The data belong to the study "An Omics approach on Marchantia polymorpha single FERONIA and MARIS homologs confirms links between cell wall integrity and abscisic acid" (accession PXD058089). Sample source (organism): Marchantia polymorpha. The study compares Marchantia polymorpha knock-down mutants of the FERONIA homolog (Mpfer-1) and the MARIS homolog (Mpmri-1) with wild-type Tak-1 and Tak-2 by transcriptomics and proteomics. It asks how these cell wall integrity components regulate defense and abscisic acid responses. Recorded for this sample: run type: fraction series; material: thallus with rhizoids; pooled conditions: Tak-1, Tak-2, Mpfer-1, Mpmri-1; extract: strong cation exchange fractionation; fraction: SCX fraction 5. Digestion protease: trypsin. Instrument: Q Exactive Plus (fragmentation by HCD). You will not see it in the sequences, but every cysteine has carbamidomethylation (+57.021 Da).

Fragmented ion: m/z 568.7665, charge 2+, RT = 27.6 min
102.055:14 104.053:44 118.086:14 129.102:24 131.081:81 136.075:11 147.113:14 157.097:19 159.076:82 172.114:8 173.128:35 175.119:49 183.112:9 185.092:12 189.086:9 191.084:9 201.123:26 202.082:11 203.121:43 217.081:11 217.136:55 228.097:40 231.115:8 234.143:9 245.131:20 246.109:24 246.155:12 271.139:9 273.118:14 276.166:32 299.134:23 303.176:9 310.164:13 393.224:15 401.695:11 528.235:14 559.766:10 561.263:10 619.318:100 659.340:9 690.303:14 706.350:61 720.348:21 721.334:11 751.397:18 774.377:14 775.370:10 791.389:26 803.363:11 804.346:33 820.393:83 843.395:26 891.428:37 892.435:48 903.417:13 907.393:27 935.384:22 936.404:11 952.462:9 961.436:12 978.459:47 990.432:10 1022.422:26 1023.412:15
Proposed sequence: SASANSPEFAR, 90%
Precursor error: -6.5 ppm; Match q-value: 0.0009; Order not shown by the fragments: S1-A2, P7-E8
Identified fragments: 175.119 (y1 +R), 246.155 (y2 +A), 393.224 (y3 +F), 619.318 (y5 +PE), 310.164 (y5(2+)), 706.350 (y6 +S), 820.393 (y7 +N), 891.428 (y8 +A), 978.459 (y9 +S), 159.076 (b2 +SA), 246.109 (b3 +S), 803.363 (y7-17), 401.695 (y7-18(2+)), 961.436 (y9-17), 228.097 (b3-18), 299.134 (b4-18), 131.081 (a2), 559.766 (p-18(2+)), 157.097 (internal-SP-28), 185.092 (internal-SP), 202.082 (internal-NS), 273.118 (internal-SAN), 102.055 (imm E)